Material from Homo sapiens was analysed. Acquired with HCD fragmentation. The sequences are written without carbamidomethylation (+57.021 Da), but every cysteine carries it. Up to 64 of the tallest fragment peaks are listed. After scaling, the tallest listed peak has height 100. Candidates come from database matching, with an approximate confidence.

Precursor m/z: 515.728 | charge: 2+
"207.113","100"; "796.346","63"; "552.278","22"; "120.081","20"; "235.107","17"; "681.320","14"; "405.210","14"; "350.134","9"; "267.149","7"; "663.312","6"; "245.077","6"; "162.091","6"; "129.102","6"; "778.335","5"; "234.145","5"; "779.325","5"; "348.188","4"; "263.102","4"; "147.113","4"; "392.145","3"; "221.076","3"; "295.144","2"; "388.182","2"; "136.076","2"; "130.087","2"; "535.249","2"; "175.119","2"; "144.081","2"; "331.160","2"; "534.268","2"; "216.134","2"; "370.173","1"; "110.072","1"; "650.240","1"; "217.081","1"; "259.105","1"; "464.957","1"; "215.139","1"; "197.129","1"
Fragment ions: y1 +K (147.113) | y2 +S (234.145) | y3 +N (348.188) | y4 +G (405.210) | y5 +F (552.278) | y6 +E (681.320) | y7 +D (796.346) | b2 +SF (235.107) | b3 +D (350.134) | y1-H2O (129.102) | y1-NH3 (130.087) | y2-H2O (216.134) | y3-NH3 (331.160) | y4-NH3 (388.182) | y5-H2O (534.268) | y5-NH3 (535.249) | y6-H2O (663.312) | y7-H2O (778.335) | y7-NH3 (779.325) | a2 (207.113) | internal DE-CO (217.081) | internal DE (245.077) | internal GNS (259.105) | internal FD (263.102) | internal FDE (392.145) | Imm-F (120.081)
Candidate sequences:
- SFDEFGNSK 99%
PTMs: none
Elemental formula: C45H63N11O17
Calculated mass: 1029.4403 Da
Backbone bonds with an ion: 7 of 8
Protein match: Transcription initiation factor IIB (GTF2B, Q00403)
Location: 92-100
Species: Homo sapiens
Order not shown by the fragments: S1-F2